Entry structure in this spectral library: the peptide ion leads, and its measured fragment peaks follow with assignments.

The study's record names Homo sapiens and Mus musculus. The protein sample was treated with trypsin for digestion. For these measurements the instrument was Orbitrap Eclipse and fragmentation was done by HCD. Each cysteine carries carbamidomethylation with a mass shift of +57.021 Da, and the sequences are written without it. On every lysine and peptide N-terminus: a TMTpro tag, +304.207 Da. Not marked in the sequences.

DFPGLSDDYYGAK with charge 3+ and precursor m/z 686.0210
136.076 : 0.98 "imm(Y)", 155.082 : 0.04 "internal PG", 157.061 : 0.02, 157.134 : 0.10
175.071 : 0.03 "internal SD-CO", 175.119 : 0.03, 181.477 : 0.14, 185.128 : 0.13
201.123 : 0.03 "internal LS", 203.066 : 0.11 "internal SD", 221.092 : 0.06 "internal YG", 230.170 : 0.11
231.061 : 0.03 "internal DD", 232.141 : 0.03, 233.180 : 0.04, 251.103 : 0.07
256.166 : 0.10, 299.139 : 0.05, 305.215 : 0.09 "whole tag", 318.093 : 0.17 "internal SDD"
332.685 : 0.03, 337.187 : 0.03, 355.198 : 0.03 "internal PGLS", 361.196 : 0.03
388.288 : 0.03, 420.242 : 0.56 "b1", 431.178 : 0.03 "internal LSDD", 451.320 : 0.44 "y1"
461.254 : 0.03, 470.225 : 0.03 "internal PGLSD", 522.358 : 0.26 "y2", 539.315 : 0.15 "a2"
567.241 : 0.03, 567.278 : 0.03, 567.310 : 0.69 "b2", 579.379 : 0.85 "y3"
585.252 : 0.11 "internal PGLSDD", 664.364 : 0.05 "b3", 693.389 : 0.04 "a4", 720.382 : 0.03
721.384 : 1.00 "b4", 735.348 : 0.04, 742.442 : 0.26 "y4", 758.434 : 0.03
759.436 : 0.04, 806.384 : 0.03, 806.473 : 0.16 "a5", 834.468 : 0.28 "b5"
887.477 : 0.05, 888.479 : 0.08 "y5-NH3", 889.481 : 0.08 "y5-NH3 isotope", 903.489 : 0.03 "b6-H2O"
905.504 : 0.02 "y5", 921.500 : 0.04 "b6", 1000.560 : 0.04, 1001.563 : 0.10
1002.566 : 0.12, 1036.527 : 0.05 "b7", 1115.651 : 0.03, 1133.542 : 0.03 "b8-H2O"
1151.553 : 0.42 "b8", 1186.686 : 0.04, 1286.623 : 0.03 "a9", 1314.617 : 0.03 "b9"
Certainty: 99%